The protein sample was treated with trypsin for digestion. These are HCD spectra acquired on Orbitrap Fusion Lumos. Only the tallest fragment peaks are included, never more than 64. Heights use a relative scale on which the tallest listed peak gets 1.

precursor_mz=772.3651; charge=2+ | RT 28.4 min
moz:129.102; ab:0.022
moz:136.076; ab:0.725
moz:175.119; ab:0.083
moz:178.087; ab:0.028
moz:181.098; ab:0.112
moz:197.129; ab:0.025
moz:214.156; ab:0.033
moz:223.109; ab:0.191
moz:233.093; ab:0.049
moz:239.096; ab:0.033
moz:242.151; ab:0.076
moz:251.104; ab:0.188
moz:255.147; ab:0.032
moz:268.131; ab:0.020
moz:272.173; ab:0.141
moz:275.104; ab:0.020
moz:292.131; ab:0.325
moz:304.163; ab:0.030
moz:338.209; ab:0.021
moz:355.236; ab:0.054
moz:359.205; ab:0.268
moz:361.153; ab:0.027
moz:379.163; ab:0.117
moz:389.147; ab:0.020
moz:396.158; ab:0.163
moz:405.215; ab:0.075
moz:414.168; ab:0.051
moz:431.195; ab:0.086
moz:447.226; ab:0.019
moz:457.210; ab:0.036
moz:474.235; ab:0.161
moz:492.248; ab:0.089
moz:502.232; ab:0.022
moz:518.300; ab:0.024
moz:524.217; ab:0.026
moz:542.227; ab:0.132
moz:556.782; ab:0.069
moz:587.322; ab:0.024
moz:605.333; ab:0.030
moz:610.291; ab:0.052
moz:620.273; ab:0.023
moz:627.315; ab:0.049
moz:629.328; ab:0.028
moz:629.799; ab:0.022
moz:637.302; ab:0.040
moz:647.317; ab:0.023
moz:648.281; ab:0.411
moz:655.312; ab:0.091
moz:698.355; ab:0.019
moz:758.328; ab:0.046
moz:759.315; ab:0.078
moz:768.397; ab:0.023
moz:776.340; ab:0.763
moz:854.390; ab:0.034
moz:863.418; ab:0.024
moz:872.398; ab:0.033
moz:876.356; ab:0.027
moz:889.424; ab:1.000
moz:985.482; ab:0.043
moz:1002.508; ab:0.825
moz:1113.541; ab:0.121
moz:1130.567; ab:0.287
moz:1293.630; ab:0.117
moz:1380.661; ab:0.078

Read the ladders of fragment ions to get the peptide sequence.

Precursor (2+) at m/z 772.3651: neutral mass 1542.716 Da.

Here is the y series, read from the C-terminus and starting from water plus a proton (19.018):
y1 175.119: +156.101 = R
y2 272.173: +97.054 = P
y3 359.205: +87.032 = S
y4 474.235: +115.030 = D
y(n) 648.281: +174.046 = possibly S + S
y(n) 776.340: +128.059 = Q
y(n) 889.424: +113.084 = L/I
y(n) 1002.508: +113.084 = L/I
y(n) 1130.567: +128.059 = Q
y(n) 1293.630: +163.063 = Y
y(n) 1380.661: +87.031 = S
Delta mass, final y ion to intact peptide (MH+): 163.06 = Y

Series: b; read from: N-terminus; start: a proton (1.007):
b2 251.104: +250.097 = possibly S + Y
b3 414.168: +163.064 = Y
b4 542.227: +128.059 = Q
b5 655.312: +113.085 = L/I
b6 768.397: +113.085 = L/I

Reading, N- to C-terminus: YSYQLLQ[gap 174.046]DSPR (unresolved stretches are given as masses). L is written for L/I.

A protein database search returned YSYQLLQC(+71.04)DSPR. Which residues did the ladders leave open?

Gap 174.046 -> C(+71.04) (174.046)
The peptide's calculated mass is 1542.714 Da.

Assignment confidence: 0.90
Assigned peaks:
136.076  imm(Y)
175.119  y1
214.156  internal QL-CO
223.109  a2
233.093  b2-H2O
242.151  internal QL
251.104  b2
255.147  y2-NH3
272.173  y2
292.131  internal YQ
355.236  internal QLL
359.205  y3
361.153  internal SYQ-H2O
379.163  internal SYQ
396.158  b3-H2O
405.215  internal YQL
414.168  b3
457.210  y4-NH3
474.235  y4
492.248  internal SYQL
518.300  internal YQLL
524.217  b4-H2O
542.227  b4
556.782  y9-H2O(2+)
627.315  a5
637.302  b5-H2O
647.317  y10(2+)
648.281  y5
655.312  b5
758.328  y6-H2O
759.315  y6-NH3
768.397  b6
776.340  y6
872.398  y7-NH3
889.424  y7
985.482  y8-NH3
1002.508  y8
1113.541  y9-NH3
1130.567  y9
1293.630  y10
1380.661  y11